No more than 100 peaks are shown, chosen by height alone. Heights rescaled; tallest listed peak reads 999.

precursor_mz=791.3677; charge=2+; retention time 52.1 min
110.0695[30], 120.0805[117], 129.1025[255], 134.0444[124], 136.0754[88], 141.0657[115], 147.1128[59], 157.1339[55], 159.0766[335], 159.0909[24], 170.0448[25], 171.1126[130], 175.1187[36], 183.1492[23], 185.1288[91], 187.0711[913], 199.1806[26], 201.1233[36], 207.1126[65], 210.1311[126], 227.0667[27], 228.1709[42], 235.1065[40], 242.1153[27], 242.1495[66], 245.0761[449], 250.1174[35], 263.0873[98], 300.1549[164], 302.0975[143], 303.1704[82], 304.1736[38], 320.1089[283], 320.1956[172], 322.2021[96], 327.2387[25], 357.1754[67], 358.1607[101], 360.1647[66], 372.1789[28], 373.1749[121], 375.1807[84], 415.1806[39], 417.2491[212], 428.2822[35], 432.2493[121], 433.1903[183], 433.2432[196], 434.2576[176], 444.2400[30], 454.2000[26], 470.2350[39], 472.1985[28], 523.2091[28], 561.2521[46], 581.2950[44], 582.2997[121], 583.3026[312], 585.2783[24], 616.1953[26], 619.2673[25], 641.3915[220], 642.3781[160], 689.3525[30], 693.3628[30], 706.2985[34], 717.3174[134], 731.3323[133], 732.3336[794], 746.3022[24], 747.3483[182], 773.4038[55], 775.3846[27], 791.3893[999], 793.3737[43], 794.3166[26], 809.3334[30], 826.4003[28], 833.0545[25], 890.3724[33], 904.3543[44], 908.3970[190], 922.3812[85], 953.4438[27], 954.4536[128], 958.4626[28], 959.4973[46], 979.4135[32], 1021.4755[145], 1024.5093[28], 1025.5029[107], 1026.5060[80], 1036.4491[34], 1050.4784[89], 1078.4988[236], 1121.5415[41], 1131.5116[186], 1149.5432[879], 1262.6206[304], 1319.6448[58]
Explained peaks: {"134.0444": "y1", "263.0873": "y2", "320.1089": "y3", "433.1903": "y4", "561.2521": "y6", "228.1709": "b2", "444.2400": "b4", "793.3737": "b7", "908.3970": "b8", "1021.4755": "b9", "1078.4988": "b10", "1149.5432": "b11", "1262.6206": "b12", "1319.6448": "b13", "245.0761": "y2-H2O", "302.0975": "y3-H2O", "415.1806": "y4-H2O", "890.3724": "b8-H2O", "1131.5116": "b11-H2O", "1121.5415": "a11", "242.1495": "LGA internal", "300.1549": "IGE internal", "357.1754": "DLGA internal", "120.0805": "imm(F)"}
First choice: VKSESFDDLGAIGED
Reliability: 99%
Modified residues: none
Elemental formula: C67H104N16O28
Monoisotopic mass: 1580.7206 Da
Mass error: +0.2 ppm
Share of listed intensity explained: 32%
Backbone bonds with an ion: 10 of 14
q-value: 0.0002
Taxon: Sordaria macrospora
Precursor neutral mass: 1580.721 Da

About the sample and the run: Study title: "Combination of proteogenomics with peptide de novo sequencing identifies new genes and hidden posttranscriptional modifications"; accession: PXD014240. The sample derives from Sordaria macrospora. The sample: strain: R19027 (wild type); genotype: wild type; genome: PRJNA391581; material: mycelium; time: 7 days; medium: BMM liquid medium; method: trypsin digestion, pH 8. Enzymatic digestion was performed using trypsin.